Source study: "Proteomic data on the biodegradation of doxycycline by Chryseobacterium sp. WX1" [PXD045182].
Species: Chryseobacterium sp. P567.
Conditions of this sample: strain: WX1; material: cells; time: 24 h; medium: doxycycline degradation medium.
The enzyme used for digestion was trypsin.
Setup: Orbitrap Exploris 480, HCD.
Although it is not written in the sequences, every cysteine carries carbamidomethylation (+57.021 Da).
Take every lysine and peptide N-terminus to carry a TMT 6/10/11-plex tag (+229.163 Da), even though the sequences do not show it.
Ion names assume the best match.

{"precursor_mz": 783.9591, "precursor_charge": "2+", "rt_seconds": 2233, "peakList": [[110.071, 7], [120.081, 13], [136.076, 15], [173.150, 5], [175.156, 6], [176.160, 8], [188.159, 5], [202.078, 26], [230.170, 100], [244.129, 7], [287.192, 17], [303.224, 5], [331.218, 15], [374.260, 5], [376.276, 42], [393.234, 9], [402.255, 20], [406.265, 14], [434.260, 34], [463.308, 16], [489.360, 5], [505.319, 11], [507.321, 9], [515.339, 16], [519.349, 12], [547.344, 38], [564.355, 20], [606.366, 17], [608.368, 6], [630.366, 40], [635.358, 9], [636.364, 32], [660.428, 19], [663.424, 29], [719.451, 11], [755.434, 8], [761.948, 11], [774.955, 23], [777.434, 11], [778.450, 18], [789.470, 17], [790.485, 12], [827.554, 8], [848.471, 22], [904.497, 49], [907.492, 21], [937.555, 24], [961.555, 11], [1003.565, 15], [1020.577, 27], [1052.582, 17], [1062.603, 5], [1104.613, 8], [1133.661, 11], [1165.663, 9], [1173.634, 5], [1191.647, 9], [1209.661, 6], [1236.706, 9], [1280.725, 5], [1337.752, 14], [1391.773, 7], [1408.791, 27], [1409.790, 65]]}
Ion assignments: 120.081: imm F, 230.170: tag ion, 303.224: a1, 331.218: b1, 374.260: a2, 376.276: y1, 402.255: b2, 505.319: y2, 515.339: b3, 606.366: y3, 630.366: b4, 719.451: y4, 774.955: parent-H2O(2+), 777.434: b5, 790.485: y5, 848.471: b6, 937.555: y6, 961.555: b7, 1052.582: y7, 1062.603: b8, 1165.663: y8, 1173.634: b9-H2O, 1191.647: b9, 1236.706: y9
Candidates, best first:
1) TAIDFALTEK: 99%
Modified residues: only the fixed ones | Molecular formula: C66[13C]8H121N13[15N]2O21 | Theoretical neutral mass: 1565.9071 Da | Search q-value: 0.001 | Measured neutral mass: 1565.904 Da